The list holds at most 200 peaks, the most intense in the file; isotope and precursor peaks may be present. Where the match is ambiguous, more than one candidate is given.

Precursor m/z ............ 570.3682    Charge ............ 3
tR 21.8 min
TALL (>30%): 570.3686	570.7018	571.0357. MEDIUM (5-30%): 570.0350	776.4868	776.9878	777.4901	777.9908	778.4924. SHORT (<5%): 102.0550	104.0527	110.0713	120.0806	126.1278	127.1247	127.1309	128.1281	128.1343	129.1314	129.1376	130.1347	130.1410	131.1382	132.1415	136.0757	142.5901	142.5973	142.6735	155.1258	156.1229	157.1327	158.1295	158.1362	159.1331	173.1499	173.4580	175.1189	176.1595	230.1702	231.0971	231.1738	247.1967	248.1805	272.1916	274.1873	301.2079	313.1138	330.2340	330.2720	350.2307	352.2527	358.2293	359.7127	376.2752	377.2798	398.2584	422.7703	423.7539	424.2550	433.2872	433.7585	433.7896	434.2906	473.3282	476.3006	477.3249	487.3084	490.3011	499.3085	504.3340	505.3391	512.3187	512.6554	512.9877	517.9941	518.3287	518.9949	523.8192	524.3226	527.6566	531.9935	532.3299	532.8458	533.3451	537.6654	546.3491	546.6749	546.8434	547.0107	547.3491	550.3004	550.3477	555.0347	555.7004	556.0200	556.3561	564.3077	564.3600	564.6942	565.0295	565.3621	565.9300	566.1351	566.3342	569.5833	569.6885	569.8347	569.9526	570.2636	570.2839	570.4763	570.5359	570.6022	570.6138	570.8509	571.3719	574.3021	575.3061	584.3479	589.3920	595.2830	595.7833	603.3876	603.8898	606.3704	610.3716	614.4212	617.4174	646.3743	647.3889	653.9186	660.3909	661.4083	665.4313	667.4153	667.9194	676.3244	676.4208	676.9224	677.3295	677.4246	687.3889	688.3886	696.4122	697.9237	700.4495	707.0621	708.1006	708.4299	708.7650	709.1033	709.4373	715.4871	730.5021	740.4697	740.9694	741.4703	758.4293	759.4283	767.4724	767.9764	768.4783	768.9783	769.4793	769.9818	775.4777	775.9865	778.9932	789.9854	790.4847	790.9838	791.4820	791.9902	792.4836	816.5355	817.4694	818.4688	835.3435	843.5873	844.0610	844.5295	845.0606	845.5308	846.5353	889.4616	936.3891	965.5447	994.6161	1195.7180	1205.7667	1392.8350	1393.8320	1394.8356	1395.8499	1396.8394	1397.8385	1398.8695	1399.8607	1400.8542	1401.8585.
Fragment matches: 376.2752 y1 +K[TMT6plex], 504.3340 y2 +Q, 617.4174 y3 +L, 730.5021 y4 +L, 843.5873 y5 +L, 994.6161 y6 +E[Cation:Na], 358.2293 b1 +[TMT6plex]-Q, 715.4871 b2 +K[TMT6plex], 433.7585 b3^2 +E[Cation:Na], 490.3011 b4^2 +L, 546.8434 b5^2 +L, 1205.7667 b6 +L, 603.3876 b6^2, 667.4153 b7^2 +Q, 487.3084 y2-NH3, 667.9194 y7-NH3^2, 330.2340 a1, 564.3600 precursor-H2O^3, 564.6942 precursor-NH3^3, 570.3686 precursor^3, 230.1702 whole tag, 126.1278 reporter ion, 127.1247 reporter ion, 127.1309 reporter ion, 128.1281 reporter ion, 128.1343 reporter ion, 129.1314 reporter ion, 129.1376 reporter ion, 130.1347 reporter ion, 130.1410 reporter ion, 131.1382 reporter ion, 132.1415 reporter ion 13C, 231.1738 whole tag 13C, 377.2798 y1 13C, 505.3391 y2 13C, 547.3491 b5^2 13C, 565.0295 precursor-NH3^3 13C, 565.3621 precursor-NH3^3 13C2, 603.8898 b6^2 13C
What it could be:
1. [TMT6plex]-QK[TMT6plex]ELLLQK[TMT6plex] + a sodium ion in place of a proton (+21.982 Da) (site open) (tentative)
Observed mass: 1708.083 Da

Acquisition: The sample was prepared from Homo sapiens. Experimental condition: material: sperm from semen; clinical group: normal. Proteolysis: trypsin. Which instrument and fragmentation? Orbitrap Fusion and HCD.